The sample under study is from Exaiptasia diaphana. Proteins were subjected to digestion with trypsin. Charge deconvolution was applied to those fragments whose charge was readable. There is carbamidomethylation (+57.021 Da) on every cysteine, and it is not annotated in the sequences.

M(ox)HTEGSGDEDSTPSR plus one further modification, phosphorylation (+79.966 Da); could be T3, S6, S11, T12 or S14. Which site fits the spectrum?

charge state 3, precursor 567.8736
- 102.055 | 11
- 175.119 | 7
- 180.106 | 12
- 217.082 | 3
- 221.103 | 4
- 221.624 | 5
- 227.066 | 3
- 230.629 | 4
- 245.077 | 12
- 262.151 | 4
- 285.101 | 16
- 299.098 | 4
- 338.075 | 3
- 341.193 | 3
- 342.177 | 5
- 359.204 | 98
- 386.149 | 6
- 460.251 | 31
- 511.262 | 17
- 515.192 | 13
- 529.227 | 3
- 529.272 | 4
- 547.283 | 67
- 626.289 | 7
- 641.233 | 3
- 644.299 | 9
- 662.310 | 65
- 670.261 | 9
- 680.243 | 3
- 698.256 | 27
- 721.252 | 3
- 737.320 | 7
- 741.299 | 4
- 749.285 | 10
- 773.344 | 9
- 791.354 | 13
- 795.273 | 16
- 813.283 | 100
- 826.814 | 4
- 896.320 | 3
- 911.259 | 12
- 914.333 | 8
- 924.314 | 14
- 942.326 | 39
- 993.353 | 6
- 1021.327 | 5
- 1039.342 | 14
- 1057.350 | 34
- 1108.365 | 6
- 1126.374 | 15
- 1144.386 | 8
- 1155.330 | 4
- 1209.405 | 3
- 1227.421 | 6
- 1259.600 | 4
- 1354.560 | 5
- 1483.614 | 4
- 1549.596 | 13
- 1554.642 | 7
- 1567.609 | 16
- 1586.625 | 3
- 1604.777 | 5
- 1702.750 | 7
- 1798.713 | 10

Site = S6; peptide = M(ox)HTEGS(ph)GDEDSTPSR. What is seen for b3 at 386.149 and b4 at 515.192 fits S6 and does not fit T3. With the modification on S6 there is a fit to y5 at 547.283, y6 at 662.310 and y7 at 791.354; with it on S11 there is not. For y4 at 460.251, y5 at 547.283 and y6 at 662.310, S6 gives a match and placement on T12 gives none.

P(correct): 98%
Fragment ions: 102.055 imm E | 175.119 y1 | 180.106 y3^2 | 217.082 internal DE-CO | 221.103 b2-CH4SO | 221.624 y4-H2O^2 | 227.066 internal DE-H2O | 230.629 y4^2 | 245.077 internal DE | 262.151 y2 | 285.101 b2 | 341.193 y3-H2O | 342.177 y3-NH3 | 359.204 y3 | 386.149 b3 | 460.251 y4 | 515.192 b4 | 529.272 y5-H2O | 547.283 y5 | 641.233 b6-H3PO4 | 644.299 y6-H2O | 662.310 y6 | 698.256 b7-H3PO4 | 773.344 y7-H2O | 791.354 y7 | 813.283 b8-H3PO4 | 911.259 b8 | 942.326 b9-H3PO4 | 1057.350 b10-H3PO4 | 1144.386 b11-H3PO4 | 1155.330 b10